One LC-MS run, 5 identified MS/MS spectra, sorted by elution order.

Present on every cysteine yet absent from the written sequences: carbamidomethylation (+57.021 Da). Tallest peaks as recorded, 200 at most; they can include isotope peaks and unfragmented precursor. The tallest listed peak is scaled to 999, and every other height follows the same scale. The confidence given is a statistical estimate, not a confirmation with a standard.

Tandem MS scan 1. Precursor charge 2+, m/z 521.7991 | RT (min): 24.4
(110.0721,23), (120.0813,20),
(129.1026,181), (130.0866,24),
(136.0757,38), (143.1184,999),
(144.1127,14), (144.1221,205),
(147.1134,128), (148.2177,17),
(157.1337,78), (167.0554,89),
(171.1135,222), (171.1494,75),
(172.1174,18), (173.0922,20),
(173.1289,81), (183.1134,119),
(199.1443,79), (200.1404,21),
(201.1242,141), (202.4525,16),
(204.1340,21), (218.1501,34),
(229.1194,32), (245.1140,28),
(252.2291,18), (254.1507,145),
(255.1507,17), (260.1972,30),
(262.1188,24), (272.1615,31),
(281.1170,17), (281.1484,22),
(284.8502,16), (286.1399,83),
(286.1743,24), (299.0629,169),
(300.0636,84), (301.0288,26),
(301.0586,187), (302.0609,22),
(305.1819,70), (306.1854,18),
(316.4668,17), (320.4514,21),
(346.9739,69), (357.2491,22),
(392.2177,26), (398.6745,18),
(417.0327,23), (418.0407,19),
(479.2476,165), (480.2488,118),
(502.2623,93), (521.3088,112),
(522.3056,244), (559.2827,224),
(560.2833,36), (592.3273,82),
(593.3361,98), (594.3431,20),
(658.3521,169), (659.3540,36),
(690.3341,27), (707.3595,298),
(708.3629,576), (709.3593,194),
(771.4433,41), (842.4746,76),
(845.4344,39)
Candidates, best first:
1) VTAIVGPSGGGK | 0.99
Peak identities: y1 +K 147.1134, y2 +G 204.1340, y6 502.2623, y7 +G 559.2827, y8 +V 658.3521, y9 +I 771.4433, y10 +A 842.4746, b2 +VT 201.1242, b3 +A 272.1615, y1-H2O 129.1026, y1-NH3 130.0866, b2-H2O 183.1134, b3-H2O 254.1507, a2 173.1289, int(TAI) 286.1743, y7 iso1 560.2833, y8 iso1 659.3540

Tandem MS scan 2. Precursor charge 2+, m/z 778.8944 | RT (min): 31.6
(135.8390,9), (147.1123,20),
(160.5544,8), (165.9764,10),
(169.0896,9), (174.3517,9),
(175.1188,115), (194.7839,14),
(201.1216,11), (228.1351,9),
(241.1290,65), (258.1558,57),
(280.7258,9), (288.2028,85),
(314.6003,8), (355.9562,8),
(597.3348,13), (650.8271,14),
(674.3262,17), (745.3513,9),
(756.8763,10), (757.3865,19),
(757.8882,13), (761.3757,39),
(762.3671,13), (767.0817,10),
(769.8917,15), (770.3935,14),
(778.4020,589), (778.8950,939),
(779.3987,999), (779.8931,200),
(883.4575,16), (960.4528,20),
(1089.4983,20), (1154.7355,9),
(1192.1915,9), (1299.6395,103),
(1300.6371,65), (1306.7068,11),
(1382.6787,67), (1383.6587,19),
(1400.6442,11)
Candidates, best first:
1) TRPIESQAPGVMDR | 0.90
Peak identities: y1 +R 175.1188, y6 674.3262, y7 +A 745.3513, y9 +SQ 960.4528, y10 +E 1089.4983, y12 +PI 1299.6395, b2 +TR 258.1558, b5 +PIE 597.3348, b8 +SQA 883.4575, b13 1382.6787, b2-NH3 241.1290, prec-H2O++ 769.8917, prec++ 778.8950, prec-H2O++ iso1 770.3935, prec++ iso1 779.3987, y12 iso1 1300.6371

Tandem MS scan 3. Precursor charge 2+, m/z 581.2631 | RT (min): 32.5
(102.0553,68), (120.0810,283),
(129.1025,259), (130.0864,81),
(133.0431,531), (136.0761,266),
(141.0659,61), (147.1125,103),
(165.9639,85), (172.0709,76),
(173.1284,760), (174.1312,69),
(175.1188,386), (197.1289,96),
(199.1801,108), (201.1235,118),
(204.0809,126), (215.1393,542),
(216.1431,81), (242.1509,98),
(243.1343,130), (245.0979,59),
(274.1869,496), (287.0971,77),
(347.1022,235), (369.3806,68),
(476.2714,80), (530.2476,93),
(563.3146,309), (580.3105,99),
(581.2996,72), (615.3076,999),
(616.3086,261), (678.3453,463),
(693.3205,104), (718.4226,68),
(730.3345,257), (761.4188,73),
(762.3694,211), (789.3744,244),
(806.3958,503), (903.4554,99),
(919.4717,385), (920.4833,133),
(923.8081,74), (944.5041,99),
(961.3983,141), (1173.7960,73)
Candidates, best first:
1) SLCADPEDVR | 0.99
Peak identities: y1 +R 175.1188, y2 +V 274.1869, y5 +PED 615.3076, y6 +D 730.3345, y8 +CA 961.3983, b2 +SL 201.1235, a2 173.1284, int(CAD) 347.1022, imm. E 102.0553, imm. C(cam) 133.0431, a2 iso1 174.1312, y5 iso1 616.3086

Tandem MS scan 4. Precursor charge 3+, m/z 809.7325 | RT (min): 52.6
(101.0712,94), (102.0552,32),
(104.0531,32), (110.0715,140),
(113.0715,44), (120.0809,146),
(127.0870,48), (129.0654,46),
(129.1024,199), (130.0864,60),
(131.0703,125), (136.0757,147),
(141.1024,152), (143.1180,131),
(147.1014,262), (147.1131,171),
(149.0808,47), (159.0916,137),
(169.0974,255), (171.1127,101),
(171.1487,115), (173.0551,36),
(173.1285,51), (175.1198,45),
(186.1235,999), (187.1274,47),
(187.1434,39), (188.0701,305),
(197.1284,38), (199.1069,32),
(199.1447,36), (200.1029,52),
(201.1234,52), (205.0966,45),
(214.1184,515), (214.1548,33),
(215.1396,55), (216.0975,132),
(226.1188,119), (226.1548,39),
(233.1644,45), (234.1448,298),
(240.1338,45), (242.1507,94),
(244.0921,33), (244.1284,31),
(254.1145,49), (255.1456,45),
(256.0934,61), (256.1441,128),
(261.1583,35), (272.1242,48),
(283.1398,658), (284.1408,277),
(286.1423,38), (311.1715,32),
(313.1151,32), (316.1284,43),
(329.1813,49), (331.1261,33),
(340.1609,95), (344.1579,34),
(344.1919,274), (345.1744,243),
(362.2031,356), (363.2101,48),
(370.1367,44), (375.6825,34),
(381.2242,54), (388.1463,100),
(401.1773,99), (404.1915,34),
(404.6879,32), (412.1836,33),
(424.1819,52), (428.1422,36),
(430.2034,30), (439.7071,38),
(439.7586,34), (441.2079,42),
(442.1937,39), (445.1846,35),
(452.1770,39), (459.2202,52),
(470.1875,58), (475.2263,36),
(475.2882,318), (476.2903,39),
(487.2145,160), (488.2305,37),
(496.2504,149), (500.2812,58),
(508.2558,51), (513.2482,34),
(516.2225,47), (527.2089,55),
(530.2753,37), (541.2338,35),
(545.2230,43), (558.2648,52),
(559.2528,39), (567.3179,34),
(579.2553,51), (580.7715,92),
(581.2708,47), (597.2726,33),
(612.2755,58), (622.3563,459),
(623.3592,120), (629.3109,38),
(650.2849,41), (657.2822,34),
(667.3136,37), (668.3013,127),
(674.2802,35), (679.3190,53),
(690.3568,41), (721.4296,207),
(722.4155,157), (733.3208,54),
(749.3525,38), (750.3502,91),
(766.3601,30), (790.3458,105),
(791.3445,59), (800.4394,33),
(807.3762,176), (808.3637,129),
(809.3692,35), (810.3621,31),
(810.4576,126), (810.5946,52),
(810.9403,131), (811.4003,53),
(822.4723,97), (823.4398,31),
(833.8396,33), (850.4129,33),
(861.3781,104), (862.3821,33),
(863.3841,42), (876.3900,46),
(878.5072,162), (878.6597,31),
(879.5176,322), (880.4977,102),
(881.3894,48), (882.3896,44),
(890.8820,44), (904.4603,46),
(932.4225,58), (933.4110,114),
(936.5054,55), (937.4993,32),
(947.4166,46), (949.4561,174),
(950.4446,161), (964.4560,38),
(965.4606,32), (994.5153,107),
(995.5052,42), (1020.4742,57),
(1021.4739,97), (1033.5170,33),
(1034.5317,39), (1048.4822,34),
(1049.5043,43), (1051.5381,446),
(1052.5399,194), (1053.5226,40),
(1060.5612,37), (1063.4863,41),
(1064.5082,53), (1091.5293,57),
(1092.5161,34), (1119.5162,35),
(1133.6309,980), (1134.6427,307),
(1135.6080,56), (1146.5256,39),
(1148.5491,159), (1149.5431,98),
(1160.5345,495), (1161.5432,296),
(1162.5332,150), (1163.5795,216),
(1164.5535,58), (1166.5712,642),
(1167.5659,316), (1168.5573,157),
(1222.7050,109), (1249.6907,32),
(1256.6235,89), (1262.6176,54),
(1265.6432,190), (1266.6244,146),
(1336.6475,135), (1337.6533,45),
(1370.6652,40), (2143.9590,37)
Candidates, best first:
1) NVPANPQNGAGAAVDGDGTVFIQSK | 0.98
Peak identities: y1 +K 147.1131, y2 +S 234.1448, y3 +Q 362.2031, y4 +I 475.2882, y5 +F 622.3563, y6 +V 721.4296, y7 +T 822.4723, y9 +DG 994.5153, y10 +G 1051.5381, y11 +D 1166.5712, y12 +V 1265.6432, b2 +NV 214.1184, b3 +P 311.1715, b5 +AN 496.2504, b12 1091.5293, y1-H2O 129.1024, y1-NH3 130.0864, y3-H2O 344.1919, y3-NH3 345.1744, y11-H2O 1148.5491, a2 186.1235, int(AGA) 200.1029, int(AAV) 242.1507, int(VDG) 272.1242, int(PAN) 283.1398, int(AVD) 286.1423, int(IQS) 329.1813, int(GDGT) 331.1261, int(NPQ) 340.1609, imm. Q 101.0712, imm. F 120.0809, a2 iso1 187.1274, int(PAN) iso1 284.1408, y3 iso1 363.2101, y4 iso1 476.2903, y5 iso1 623.3592, y10 iso1 1052.5399, y11-H2O iso1 1149.5431, y11 iso1 1167.5659

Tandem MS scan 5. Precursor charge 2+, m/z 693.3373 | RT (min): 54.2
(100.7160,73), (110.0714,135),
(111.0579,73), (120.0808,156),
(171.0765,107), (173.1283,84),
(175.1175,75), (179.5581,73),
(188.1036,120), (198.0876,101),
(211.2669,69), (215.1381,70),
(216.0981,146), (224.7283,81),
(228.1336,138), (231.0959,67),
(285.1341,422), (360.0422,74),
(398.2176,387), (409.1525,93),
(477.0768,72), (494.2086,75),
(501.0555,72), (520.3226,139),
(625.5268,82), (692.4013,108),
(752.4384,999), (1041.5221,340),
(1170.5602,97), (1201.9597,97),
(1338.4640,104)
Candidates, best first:
1) NTEGTTFDVFVR | 0.90
Peak identities: y1 +R 175.1175, y4 +VFV 520.3226, y9 1041.5221, y10 +E 1170.5602, b2 +NT 216.0981, b2-H2O 198.0876, a2 188.1036, imm. F 120.0808

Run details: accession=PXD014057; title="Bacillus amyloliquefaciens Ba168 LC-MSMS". Source organism: Bacillus amyloliquefaciens. Culture supernatant proteins precipitated with ammonium sulfate, FASP digestion with trypsin, C18 desalting; nanoLC-MS/MS on C18 (60 min gradient) with Q Exactive, positive mode, data-dependent top10 HCD. Experimental condition: strain: Ba168 (CGMCC 6462); material: culture supernatant proteins; medium: inorganic nitrogen medium (glucose, ammonium sulfate); time: 72 h; extract: ammonium sulfate precipitate, tryptic digest. Protease for the digest: trypsin. Instrument used: Q Exactive.